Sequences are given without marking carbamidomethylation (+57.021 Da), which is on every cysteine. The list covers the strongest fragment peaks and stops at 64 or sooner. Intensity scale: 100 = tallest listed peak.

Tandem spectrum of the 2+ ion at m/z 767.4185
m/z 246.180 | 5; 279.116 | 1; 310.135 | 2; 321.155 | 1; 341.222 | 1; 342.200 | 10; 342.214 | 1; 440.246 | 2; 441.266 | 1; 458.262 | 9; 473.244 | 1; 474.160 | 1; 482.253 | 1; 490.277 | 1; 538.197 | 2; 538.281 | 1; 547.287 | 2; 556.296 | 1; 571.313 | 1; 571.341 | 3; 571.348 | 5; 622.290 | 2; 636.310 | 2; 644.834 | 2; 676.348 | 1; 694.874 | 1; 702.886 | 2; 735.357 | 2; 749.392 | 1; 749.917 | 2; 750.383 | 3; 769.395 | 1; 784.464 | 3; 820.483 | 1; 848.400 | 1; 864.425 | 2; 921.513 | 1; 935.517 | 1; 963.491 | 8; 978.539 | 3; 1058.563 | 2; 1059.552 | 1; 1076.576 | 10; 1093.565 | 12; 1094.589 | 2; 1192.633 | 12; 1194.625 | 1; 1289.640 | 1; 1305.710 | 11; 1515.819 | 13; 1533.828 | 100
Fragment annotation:
- 246.180: y2
- 458.262: y4
- 571.348: y5
- 784.464: y7
- 921.513: y8
- 978.539: y9
- 1093.565: y10
- 547.287: y10++
- 1192.633: y11
- 1305.710: y12
- 702.886: y13++
- 342.200: b3
- 441.266: b4
- 556.296: b5
- 750.383: b7
- 864.425: b8
- 963.491: b9
- 482.253: b9++
- 1076.576: b10
- 644.834: b12++
- 440.246: y4-H2O
- 538.281: b5-H2O
- 473.244: b9-H2O++
- 1058.563: b10-H2O
- 1059.552: b10-NH3
- 636.310: b12-NH3++
- 1533.828: parent
Matches:
1. EVLVDGHNVLPDVK (confidence 0.99)
Chemical formula: C68H112N18O22
Calculated mass: 1532.8199 Da
Share of listed intensity explained: 82%
Backbone bonds with an ion: 11 of 13
Protein match: Glucose-6-phosphate isomerase (pgi, Q57F73)
Measured neutral mass: 1532.822 Da
Order taken from the database: P11-D12, V13-K14

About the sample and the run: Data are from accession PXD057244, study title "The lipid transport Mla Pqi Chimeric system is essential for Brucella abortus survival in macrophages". This one is from Brucella abortus. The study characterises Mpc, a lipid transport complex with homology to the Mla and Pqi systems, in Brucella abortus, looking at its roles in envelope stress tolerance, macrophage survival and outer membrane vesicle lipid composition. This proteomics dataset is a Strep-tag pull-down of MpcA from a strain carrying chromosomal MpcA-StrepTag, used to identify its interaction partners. Sample conditions: material: cell lysate; extract: Strep-tag affinity pull-down of MpcA (MagStrep XT beads). Proteolysis was carried out with trypsin. Run on timsTOF Pro.